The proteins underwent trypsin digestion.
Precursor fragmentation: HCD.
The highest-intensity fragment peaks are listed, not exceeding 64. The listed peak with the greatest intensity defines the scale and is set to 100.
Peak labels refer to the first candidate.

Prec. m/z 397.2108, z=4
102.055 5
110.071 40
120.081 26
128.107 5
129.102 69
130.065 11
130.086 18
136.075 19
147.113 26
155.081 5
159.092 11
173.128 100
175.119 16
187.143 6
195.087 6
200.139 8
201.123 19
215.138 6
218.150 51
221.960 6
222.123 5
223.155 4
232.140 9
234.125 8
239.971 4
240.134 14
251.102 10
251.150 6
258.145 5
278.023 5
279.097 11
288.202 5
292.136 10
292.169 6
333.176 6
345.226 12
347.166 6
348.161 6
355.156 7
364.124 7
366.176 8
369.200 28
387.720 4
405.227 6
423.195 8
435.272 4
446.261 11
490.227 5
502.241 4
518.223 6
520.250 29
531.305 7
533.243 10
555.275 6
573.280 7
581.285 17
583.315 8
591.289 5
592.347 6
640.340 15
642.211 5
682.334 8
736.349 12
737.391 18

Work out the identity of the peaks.
147.113 is y1+ +K | 218.150 is y2+ +A | 333.176 is y3+ +D | 446.261 is y4+ +L | 583.315 is y5+ +H | 640.340 is y6+ +G | 737.391 is y7+ +P | 369.200 is y7++ | 201.123 is b2+ +SL | 573.280 is b5+ +EKD | 736.349 is b6+ +Y | 129.102 is y1-H2O+ | 130.086 is y1-NH3+ | 200.139 is y2-H2O+ | 555.275 is b5-H2O+ | 173.128 is a2+ | 155.081 is PG internal | 195.087 is GH internal | 223.155 is HL-CO internal | 240.134 is EK-H2O internal | 251.102 is DY-CO internal | 251.150 is HL internal | 258.145 is EK internal | 279.097 is DY internal | 366.176 is HLD internal | 405.227 is LPGH internal | 423.195 is GHLD internal | 520.250 is PGHLD internal | 591.289 is PGHLDA internal | 102.055 is Imm-E | 110.071 is Imm-H | 136.075 is Imm-Y

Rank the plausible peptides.
SLEKDYLPGHLDAK
Est. probability: 99%

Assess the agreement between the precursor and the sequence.
Using the theoretical m/z of 397.2110, one obtains an error of -0.4 ppm.